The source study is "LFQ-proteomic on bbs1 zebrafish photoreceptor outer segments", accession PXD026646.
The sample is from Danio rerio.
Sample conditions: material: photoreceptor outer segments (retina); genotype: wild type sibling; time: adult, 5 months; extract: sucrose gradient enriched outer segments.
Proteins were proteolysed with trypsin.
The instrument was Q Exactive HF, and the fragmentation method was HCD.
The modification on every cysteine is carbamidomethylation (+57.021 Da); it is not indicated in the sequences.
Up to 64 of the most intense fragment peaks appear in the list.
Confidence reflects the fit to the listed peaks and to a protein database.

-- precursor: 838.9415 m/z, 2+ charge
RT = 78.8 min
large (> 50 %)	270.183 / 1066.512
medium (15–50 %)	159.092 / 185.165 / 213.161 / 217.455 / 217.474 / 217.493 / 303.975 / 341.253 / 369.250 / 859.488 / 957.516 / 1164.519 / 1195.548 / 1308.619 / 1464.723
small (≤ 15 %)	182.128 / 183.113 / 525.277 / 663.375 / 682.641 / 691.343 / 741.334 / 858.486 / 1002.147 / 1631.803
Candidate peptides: {"VIGVLEPLDSENYTK": 0.99}
PTMs: none
Elemental formula: C75H121N17O26
Calculated mass: 1675.8669 Da
Precursor mass error: +0.9 ppm
Explained intensity: 55%
Backbone bonds with an ion: 7 of 14
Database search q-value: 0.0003
Species: Danio rerio
Residues the ladder does not order: V1-I2, P7-D9, S10-E11, N12-K15
Peak assignments: 185.17 a2, 213.16 b2, 270.18 b3, 341.25 a4, 369.25 b4, 525.28 y4, 741.33 y6, 1066.51 y9, 1195.55 y10, 1308.62 y11, 1464.72 y13